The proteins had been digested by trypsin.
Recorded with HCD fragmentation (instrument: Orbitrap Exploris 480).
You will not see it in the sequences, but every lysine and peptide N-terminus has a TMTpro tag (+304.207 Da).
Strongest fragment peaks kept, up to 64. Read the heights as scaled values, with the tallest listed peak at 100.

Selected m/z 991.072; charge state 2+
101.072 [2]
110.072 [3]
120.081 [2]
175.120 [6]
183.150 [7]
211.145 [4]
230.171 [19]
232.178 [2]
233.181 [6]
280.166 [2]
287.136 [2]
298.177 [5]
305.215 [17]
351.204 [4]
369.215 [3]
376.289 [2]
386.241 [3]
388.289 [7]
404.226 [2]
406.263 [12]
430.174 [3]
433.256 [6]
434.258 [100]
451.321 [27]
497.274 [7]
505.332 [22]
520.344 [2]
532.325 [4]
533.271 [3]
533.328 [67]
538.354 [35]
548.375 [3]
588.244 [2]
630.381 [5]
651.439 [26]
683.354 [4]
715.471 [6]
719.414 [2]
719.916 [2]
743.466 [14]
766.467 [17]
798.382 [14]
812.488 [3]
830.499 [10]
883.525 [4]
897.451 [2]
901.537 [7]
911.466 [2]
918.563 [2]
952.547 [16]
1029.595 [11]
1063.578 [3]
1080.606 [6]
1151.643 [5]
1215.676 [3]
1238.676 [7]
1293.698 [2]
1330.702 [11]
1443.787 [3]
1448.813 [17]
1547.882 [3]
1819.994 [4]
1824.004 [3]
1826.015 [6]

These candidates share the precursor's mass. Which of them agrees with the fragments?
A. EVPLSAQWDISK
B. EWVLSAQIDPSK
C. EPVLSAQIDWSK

A, that is, EVPLSAQWDISK. Matched b and y fragment ions: 20 for A, 6 for B and 14 for C.

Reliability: 99%
Identified fragments: b1 434.258 | b2 533.328 | y2 538.354 | y1 451.321 | y3 651.439 | a2 505.332 | y4 766.467 | cleaved tag 305.215 | y10 1448.813 | y5 952.547 | b4 743.466 | a1 406.263 | b7 1029.595 | b9 1330.702 | b5 830.499 | b6 901.537 | int PLSAQ 497.274 | y8 1238.676 | int PL-CO 183.150 | a4 715.471 | y6 1080.606 | y7 1151.643 | b3 630.381 | int PLS 298.177 | int PL 211.145 | b6-H2O 883.525 | int PLSAQW 683.354 | b5-H2O 812.488 | y6-NH3 1063.578 | int PLSA 369.215 | y11 1547.882 | b10 1443.787 | b8 1215.676 | int QWD 430.174 | immonium Q 101.072 | y2-H2O 520.344 | int PLS-H2O 280.166 | int SAQ 287.136